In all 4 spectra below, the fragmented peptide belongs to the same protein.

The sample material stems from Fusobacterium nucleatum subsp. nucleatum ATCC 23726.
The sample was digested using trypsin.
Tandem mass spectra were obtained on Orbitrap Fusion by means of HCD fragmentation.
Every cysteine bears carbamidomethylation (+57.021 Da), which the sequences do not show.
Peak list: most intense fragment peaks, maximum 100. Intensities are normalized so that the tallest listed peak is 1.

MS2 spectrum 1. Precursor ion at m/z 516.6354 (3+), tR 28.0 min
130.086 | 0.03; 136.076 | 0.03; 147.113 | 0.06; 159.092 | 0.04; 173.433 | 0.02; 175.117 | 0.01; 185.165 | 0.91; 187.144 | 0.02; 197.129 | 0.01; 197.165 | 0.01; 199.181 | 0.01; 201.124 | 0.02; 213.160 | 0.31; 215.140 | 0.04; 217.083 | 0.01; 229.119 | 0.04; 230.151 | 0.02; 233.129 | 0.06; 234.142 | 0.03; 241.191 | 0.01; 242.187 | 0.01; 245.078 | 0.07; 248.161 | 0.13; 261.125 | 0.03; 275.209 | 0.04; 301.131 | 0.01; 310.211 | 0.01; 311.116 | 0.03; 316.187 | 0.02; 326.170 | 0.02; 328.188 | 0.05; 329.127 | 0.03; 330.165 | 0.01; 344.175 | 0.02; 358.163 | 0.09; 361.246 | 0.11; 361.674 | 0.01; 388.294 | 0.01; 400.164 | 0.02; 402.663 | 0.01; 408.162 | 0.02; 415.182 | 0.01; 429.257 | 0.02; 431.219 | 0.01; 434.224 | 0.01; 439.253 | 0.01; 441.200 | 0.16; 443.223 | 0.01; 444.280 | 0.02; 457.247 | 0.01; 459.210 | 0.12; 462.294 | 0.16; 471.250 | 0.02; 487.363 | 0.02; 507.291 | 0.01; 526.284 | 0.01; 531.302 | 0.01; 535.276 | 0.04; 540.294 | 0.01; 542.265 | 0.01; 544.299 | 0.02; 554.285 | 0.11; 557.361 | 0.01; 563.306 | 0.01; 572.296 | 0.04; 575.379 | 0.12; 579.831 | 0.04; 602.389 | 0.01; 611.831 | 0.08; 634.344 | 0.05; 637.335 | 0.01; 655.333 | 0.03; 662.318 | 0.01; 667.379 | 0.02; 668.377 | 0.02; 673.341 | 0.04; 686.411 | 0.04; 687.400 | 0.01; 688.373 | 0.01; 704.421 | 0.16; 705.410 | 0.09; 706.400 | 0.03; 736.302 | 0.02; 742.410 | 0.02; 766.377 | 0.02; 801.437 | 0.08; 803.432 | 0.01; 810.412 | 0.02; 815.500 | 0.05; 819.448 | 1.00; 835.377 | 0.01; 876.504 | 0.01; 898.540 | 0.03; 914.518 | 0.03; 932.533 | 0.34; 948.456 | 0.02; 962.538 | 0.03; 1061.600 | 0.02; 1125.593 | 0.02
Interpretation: VLIPYM[Oxidation]GGVDVIKK
Probability correct: 99%
Other candidates: -
Assignments:
y1-17	130.086
immonium Y	136.076
y1	147.113
a2	185.165
b2	213.160
y2	275.209
y3	388.294
int PYM[Oxidation]	408.162
y4	487.363
y10-64(2+)	531.302
y10(2+)	563.306
y11-64(2+)	579.831
y5	602.389
y11(2+)	611.831
y12(2+)	668.377
y8	815.500
y9-64	898.540
y9	962.538
y10-64	1061.600
y10	1125.593
Probably mixed in: VLDELTLTK (2+), giving y2 248.161, b3 328.188, y3 361.246, y4 462.294, y5 575.379, y6 704.421, y7 819.448, y8 932.533

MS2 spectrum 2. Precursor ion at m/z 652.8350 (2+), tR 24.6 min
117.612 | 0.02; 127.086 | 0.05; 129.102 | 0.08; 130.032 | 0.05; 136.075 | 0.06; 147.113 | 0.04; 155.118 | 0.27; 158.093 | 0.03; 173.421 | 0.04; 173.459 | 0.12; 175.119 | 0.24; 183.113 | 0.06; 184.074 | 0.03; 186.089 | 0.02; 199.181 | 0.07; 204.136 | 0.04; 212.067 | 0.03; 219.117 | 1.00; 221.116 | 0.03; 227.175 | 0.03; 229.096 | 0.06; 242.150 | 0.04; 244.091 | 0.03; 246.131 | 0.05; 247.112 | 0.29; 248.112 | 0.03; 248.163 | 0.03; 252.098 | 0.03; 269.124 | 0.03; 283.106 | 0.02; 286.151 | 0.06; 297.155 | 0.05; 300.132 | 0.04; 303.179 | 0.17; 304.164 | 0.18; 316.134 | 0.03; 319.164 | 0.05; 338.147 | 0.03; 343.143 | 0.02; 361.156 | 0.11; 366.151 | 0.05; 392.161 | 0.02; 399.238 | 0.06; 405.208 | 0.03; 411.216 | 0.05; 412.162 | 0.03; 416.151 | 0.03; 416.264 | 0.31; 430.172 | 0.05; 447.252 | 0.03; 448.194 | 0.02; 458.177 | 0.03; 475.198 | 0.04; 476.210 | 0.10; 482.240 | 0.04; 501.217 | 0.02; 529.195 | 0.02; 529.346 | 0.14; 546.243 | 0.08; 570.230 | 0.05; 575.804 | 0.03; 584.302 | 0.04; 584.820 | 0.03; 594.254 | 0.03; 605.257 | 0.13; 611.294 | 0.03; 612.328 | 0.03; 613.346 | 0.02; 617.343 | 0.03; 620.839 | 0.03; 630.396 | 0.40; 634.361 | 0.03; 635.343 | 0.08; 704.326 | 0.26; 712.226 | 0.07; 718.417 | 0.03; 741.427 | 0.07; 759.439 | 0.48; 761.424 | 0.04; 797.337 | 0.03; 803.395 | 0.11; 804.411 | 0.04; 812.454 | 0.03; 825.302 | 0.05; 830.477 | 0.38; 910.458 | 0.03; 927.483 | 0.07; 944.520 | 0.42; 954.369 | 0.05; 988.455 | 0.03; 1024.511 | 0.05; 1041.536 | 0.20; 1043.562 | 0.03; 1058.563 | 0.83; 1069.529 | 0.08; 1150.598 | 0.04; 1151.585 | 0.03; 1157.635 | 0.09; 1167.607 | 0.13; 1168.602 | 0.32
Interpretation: M[Oxidation]VNNAETILQR
Probability correct: 99%
Other candidates: -
Assignments:
y1-17	158.093
y1	175.119
b2-64	183.113
int NA	186.089
int IL-28	199.181
a2	219.117
int IL	227.175
int NN	229.096
int LQ	242.150
b2	247.112
y2-17	286.151
b3-64	297.155
int NNA	300.132
y2	303.179
b3-18	343.143
b3	361.156
y3-17	399.238
y3	416.264
b4-17	458.177
b4	475.198
b5-64	482.240
y4	529.346
parent-64(2+)	620.839
y5	630.396
y6-18	741.427
y6	759.439
y7	830.477
y8	944.520
y9-17	1041.536
y9	1058.563
y10	1157.635

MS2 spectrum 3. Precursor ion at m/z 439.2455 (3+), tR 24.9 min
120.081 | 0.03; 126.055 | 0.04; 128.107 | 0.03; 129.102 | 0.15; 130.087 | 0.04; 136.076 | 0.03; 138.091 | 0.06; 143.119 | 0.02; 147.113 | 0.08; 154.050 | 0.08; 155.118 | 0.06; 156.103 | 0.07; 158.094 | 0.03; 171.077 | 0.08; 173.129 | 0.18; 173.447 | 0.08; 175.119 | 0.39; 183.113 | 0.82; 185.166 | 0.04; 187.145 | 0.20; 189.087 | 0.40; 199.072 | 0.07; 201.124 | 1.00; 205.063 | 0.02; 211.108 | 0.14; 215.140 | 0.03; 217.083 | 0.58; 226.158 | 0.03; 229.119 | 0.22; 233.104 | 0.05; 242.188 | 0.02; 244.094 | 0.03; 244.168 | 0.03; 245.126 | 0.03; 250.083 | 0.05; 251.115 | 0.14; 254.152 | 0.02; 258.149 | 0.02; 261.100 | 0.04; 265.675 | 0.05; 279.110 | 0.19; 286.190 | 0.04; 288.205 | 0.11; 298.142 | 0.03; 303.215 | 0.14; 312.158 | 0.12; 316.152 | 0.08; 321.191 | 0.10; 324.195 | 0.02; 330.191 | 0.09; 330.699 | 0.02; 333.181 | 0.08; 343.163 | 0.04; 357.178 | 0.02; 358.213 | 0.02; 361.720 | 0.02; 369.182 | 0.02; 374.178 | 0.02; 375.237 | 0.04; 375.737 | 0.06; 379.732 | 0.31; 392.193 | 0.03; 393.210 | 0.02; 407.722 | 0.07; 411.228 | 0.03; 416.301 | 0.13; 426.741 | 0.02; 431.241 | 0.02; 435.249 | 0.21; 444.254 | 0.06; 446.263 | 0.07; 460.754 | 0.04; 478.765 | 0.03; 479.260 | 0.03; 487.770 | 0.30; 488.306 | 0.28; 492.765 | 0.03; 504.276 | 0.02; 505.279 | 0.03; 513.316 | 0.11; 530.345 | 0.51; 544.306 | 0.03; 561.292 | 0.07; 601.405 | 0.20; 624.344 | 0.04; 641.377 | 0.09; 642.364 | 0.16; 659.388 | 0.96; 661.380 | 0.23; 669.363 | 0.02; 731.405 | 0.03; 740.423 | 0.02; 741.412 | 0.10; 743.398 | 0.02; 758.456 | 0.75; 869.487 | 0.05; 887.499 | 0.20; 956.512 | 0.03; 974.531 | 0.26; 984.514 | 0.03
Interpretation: EVLSEVENLKR
Probability correct: 99%
Other candidates: -
Assignments:
y1-17	158.094
y1	175.119
int SE-28	189.087
int SE-18	199.072
a2	201.124
b2-18	211.108
int SE	217.083
b2	229.119
int LK	242.188
int EN	244.094
y4(2+)	265.675
y2-17	286.190
int SEV-18	298.142
y2	303.215
int SEV	316.152
y5-18(2+)	321.191
b3-18	324.195
int VEN	343.163
int ENL	357.178
y6(2+)	379.732
b4-18	411.228
y3	416.301
y7-18(2+)	435.249
y7(2+)	444.254
y8-18(2+)	478.765
y8-17(2+)	479.260
y8(2+)	487.770
y4-17	513.316
y4	530.345
y9(2+)	544.306
y5-18	641.377
y5-17	642.364
y5	659.388
y6	758.456
y7-18	869.487
y7	887.499
y8-18	956.512
y8	974.531

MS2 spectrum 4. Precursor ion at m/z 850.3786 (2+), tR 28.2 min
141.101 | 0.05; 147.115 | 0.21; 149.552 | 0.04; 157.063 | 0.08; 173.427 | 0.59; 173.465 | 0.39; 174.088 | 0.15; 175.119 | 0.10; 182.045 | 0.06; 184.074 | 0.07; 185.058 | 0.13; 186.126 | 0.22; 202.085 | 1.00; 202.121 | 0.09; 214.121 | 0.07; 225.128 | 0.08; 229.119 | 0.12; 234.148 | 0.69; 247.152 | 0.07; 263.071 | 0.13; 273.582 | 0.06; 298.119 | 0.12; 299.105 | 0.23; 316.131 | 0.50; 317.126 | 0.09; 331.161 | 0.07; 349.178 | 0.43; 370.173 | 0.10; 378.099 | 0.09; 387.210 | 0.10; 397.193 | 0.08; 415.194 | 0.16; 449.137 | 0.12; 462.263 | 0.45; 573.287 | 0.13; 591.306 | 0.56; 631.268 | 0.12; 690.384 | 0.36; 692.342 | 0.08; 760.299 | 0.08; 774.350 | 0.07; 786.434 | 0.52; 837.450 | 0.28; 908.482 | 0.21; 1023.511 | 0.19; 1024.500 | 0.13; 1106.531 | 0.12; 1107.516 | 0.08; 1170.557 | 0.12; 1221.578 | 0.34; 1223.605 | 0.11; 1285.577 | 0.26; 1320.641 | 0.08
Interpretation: NSNVDM[Oxidation]DAFVELDSK
Probability correct: 99%
Other candidates: -
Assignments:
y1	147.115
a2	174.088
b2-18	184.074
b2-17	185.058
int NV-28	186.126
b2	202.085
int NV	214.121
y2	234.148
int DM[Oxidation]	263.071
b3-18	298.119
b3-17	299.105
b3	316.131
y3-18	331.161
y3	349.178
int DM[Oxidation]D	378.099
b4-18	397.193
b4	415.194
int DM[Oxidation]DA	449.137
y4	462.263
y5-18	573.287
y5	591.306
y6	690.384
y7	837.450
y8	908.482
y9	1023.511
y10	1170.557
y11-64	1221.578
y11	1285.577
y12-64	1320.641

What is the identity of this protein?
Serine--tRNA ligase (serS, Q8RH11).

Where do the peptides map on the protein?
NSNVDMDAFVELDSK (22-36), EVLSEVENLKR (39-49), MVNNAETILQR (300-310), VLIPYMGGVDVIKK (408-421).

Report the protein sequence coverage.
Sequence coverage is 12% (51 of 421 residues).